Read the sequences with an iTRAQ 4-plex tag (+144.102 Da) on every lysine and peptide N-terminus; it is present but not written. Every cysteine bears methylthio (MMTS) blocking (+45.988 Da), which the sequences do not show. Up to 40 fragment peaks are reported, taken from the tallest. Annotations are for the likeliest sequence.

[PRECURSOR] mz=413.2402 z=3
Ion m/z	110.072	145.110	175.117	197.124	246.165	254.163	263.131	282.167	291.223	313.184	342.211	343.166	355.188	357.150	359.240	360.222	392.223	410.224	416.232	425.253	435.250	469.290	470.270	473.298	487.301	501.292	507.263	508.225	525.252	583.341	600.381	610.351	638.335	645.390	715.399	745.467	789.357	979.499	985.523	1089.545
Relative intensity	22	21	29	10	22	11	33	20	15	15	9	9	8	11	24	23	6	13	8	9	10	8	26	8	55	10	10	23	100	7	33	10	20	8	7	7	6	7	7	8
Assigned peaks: 175.117 is y1, 359.240 is y3, 487.301 is y4, 600.381 is y5, 282.167 is b1, 410.224 is b2, 525.252 is b3, 263.131 is b3++, 638.335 is b4, 342.211 is y3-NH3, 469.290 is y4-H2O, 470.270 is y4-NH3, 392.223 is b2-H2O, 508.225 is b3-NH3, 313.184 is internal QLA, 110.072 is immonium H, 145.110 is cleaved tag
Sequence: HQDIIQLAR (prob. 0.99)
Monoisotopic mass: 1236.7061 Da
Error: -5.9 ppm
Matched intensity: 66%
Cleavages seen: 7 of 8
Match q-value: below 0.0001
Organism: Acidithiobacillus ferrooxidans
Observed mass: 1236.699 Da

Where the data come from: organism=Acidithiobacillus ferrooxidans ATCC 53993. Recorded for this sample: strain: ATCC 53993; material: cells; itraq mix: control (114), adapted to 100 mM CdSO4 (115), 60 min shock in 75 mM CdSO4 (116). Enzymatic digestion was performed using trypsin. Instrument | TripleTOF 5600.